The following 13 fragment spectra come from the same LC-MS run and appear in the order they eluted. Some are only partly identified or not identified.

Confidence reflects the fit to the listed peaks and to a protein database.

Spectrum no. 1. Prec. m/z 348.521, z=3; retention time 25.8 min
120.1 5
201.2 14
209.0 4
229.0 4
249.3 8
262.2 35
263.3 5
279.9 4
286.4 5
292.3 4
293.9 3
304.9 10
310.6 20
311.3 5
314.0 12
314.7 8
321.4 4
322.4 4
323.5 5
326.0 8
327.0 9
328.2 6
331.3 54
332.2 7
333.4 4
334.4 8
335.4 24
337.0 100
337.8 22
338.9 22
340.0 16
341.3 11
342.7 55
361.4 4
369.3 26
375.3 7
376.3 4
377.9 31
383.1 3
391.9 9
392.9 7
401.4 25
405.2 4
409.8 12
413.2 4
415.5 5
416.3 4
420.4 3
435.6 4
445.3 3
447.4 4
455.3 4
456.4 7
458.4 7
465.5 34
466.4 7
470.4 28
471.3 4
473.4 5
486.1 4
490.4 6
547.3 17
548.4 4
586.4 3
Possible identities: no reliable match

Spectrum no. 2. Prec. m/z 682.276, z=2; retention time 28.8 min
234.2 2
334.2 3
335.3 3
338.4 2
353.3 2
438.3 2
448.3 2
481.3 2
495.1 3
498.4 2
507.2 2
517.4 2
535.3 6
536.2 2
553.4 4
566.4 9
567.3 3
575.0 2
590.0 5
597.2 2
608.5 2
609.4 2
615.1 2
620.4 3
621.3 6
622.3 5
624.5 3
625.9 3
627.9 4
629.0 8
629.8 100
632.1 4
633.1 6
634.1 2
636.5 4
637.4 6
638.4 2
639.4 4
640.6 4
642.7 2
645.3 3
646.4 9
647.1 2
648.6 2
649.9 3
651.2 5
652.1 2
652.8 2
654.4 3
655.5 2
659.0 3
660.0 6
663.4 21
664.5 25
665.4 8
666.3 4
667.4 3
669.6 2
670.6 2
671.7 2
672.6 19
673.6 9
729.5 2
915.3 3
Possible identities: no peptide assigned

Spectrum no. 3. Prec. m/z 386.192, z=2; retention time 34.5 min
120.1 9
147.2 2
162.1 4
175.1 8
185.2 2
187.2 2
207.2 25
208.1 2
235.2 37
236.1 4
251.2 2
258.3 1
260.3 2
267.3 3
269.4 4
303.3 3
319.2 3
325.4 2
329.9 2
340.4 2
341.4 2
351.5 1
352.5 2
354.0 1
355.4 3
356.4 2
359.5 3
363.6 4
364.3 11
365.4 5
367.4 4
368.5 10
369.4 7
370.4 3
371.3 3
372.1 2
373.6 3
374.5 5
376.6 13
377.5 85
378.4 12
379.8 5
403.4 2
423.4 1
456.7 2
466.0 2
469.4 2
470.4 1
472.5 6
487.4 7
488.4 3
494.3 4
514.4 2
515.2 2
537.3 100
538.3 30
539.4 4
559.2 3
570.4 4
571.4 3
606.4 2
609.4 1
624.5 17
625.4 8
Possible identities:
#1 FSATSMK	0.55
Fragment matches:
537.3: y5
624.5: y6
235.2: b2
494.3: b5
606.4: y6-H2O
207.2: a2
377.5: precursor-H2O++
538.3: y5 13C

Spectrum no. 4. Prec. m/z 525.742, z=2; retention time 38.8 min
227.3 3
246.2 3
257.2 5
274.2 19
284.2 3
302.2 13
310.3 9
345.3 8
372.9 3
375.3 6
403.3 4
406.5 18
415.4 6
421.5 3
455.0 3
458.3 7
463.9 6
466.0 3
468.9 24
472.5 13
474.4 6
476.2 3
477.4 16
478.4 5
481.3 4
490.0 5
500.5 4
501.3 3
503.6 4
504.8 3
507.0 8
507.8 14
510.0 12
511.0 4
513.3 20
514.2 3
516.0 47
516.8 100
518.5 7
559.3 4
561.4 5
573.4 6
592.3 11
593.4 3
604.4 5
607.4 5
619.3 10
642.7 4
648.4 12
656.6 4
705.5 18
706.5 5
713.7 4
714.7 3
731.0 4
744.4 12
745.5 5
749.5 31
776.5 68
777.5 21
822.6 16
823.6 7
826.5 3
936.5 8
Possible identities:
#1 DWTSSVEAR	0.55
Fragment matches:
246.2: y2
474.4: y4
561.4: y5
648.4: y6
749.5: y7
302.2: b2
403.3: b3
284.2: b2-H2O
559.3: b5-H2O
274.2: a2
516.8: precursor-H2O++

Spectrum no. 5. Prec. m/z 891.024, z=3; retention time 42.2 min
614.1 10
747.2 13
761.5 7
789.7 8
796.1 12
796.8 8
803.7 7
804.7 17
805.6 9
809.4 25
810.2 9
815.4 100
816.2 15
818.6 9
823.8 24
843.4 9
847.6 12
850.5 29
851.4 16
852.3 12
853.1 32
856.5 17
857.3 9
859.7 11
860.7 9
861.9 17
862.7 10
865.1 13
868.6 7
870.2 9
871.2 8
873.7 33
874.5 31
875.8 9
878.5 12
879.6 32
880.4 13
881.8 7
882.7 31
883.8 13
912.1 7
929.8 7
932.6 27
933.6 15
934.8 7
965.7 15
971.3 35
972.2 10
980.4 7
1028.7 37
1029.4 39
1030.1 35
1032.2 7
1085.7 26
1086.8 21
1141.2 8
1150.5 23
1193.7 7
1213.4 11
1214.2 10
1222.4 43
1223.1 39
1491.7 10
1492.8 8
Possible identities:
#1 DIGSENDFADDEHSTFEDNDSRR	0.80
Fragment matches:
747.2: y12++
804.7: y13++
861.9: y14++
971.3: y16++
1028.7: y17++
1085.7: y18++
1193.7: y20++
1222.4: y21++
815.4: y21+++
878.5: b8
1141.2: y19-H2O++
881.8: b16-H2O++
853.1: y22+++ or y14-H2O++

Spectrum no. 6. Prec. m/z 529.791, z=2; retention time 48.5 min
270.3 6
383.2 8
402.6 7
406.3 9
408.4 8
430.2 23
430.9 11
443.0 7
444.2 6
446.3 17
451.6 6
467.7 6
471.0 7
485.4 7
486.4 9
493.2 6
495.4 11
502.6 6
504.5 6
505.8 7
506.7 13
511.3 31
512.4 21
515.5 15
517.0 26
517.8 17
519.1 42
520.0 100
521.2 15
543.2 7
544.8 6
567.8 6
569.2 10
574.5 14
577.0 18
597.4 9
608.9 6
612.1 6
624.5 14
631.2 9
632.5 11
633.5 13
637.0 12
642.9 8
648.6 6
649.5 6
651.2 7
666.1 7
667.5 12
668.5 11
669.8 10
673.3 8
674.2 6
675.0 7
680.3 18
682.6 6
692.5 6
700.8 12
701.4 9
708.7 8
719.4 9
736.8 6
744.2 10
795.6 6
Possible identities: unidentified

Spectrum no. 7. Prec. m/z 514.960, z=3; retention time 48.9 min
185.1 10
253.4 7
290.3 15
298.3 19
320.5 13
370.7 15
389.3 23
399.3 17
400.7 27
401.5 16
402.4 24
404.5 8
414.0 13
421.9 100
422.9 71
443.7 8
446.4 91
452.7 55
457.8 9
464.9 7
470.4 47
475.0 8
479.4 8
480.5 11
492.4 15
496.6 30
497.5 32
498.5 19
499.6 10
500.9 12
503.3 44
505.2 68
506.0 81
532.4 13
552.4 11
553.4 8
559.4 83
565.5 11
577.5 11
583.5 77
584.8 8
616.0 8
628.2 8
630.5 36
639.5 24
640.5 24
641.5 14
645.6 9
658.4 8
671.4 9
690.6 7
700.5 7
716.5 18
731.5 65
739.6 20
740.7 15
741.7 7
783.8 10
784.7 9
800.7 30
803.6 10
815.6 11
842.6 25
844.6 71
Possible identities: no peptide assigned

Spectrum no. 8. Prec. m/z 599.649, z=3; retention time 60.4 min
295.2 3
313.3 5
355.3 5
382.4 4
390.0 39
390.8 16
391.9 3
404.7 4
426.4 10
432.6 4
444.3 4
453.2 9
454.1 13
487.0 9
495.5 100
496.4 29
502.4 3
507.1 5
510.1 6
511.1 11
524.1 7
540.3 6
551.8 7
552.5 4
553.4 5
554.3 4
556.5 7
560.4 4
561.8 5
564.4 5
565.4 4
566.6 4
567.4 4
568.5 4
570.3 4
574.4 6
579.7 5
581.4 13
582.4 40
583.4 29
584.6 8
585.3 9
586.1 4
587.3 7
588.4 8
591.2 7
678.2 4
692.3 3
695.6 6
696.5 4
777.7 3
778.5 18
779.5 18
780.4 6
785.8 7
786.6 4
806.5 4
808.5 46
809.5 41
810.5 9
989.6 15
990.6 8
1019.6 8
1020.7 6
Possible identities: no reliable match

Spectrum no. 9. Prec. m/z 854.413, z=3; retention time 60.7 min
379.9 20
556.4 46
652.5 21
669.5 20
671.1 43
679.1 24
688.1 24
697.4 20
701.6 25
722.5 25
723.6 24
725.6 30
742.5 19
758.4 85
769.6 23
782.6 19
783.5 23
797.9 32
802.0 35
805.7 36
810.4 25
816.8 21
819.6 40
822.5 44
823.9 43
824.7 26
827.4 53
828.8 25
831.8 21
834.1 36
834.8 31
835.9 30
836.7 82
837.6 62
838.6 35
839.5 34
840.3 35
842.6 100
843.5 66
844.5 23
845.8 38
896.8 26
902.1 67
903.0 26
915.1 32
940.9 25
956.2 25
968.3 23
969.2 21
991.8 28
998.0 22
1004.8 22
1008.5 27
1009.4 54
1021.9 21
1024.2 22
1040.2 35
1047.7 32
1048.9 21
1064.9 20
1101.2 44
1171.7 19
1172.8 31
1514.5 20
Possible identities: not identified

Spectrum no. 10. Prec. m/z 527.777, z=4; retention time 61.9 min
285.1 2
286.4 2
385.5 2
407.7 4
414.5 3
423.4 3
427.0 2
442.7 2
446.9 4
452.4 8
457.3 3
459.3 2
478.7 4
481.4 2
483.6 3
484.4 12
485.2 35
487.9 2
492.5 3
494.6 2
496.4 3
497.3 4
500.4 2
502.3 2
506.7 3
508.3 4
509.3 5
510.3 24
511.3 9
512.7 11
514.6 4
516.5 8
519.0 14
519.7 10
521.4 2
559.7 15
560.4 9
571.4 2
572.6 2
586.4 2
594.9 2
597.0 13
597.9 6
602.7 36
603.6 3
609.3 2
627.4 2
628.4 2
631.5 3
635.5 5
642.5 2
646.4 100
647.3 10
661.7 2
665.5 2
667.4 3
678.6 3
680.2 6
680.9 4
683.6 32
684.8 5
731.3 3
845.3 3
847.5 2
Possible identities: unknown

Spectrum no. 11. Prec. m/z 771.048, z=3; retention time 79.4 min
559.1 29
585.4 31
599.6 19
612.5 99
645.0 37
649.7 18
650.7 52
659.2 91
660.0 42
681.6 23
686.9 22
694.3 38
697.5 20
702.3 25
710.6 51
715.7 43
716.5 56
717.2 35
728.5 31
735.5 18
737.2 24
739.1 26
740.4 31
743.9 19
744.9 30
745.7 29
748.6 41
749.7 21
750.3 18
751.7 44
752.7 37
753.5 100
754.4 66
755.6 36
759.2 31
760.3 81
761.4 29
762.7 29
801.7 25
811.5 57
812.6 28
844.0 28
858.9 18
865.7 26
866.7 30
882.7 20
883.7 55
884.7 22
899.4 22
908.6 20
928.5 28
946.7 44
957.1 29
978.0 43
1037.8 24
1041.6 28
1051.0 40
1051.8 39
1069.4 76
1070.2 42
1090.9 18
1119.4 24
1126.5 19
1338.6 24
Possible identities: unassigned

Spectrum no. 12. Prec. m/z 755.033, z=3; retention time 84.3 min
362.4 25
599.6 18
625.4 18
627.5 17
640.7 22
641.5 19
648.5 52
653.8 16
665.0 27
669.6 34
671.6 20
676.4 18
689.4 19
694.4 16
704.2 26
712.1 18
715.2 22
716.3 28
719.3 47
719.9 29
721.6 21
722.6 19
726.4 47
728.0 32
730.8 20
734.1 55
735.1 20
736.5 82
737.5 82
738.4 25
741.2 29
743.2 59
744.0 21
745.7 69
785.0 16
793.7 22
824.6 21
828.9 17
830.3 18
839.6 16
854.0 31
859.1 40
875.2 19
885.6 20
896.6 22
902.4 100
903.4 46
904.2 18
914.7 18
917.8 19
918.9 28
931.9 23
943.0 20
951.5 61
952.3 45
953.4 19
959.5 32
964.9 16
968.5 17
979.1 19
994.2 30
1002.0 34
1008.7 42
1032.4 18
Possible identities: unknown

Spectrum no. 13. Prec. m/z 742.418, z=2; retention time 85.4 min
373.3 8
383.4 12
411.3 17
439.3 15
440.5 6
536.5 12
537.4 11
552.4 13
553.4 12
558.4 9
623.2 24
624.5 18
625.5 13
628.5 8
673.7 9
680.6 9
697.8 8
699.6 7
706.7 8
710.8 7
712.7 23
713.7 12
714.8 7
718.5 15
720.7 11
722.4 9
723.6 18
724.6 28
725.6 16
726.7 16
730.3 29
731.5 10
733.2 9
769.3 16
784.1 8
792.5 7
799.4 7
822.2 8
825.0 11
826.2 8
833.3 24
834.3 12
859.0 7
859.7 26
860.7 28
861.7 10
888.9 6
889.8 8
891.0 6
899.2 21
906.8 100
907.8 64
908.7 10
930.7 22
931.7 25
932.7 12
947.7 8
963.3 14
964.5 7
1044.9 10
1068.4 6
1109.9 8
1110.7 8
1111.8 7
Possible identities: unidentified

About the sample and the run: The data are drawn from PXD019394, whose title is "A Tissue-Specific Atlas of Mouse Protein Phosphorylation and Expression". This one is from Mus musculus. Sample conditions: run type: fraction series; material: brain; extract: whole proteome, in-gel tryptic digest; fraction: 2. Digestion enzyme: trypsin. MS/MS on LTQ Orbitrap, fragmentation by CID. The fragment scans are low resolution (about ±0.5 m/z).